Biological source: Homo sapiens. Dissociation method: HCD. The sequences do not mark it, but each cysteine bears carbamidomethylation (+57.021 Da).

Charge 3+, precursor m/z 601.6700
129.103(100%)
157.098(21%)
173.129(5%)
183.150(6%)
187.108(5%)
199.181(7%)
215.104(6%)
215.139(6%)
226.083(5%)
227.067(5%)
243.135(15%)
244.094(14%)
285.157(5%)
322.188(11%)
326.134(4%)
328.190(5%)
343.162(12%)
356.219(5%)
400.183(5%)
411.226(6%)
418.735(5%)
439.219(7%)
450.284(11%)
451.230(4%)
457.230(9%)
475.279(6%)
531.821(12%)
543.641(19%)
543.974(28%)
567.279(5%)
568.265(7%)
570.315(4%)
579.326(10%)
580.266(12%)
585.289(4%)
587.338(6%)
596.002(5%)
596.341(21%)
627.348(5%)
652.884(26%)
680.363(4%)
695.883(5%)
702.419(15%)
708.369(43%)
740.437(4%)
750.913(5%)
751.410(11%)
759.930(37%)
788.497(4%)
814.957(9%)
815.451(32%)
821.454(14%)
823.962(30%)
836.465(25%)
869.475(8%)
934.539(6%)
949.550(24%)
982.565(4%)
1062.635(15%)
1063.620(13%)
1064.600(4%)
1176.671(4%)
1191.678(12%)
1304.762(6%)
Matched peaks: no ion series assigned
First choice: no confident match
Neutral mass: 1801.988 Da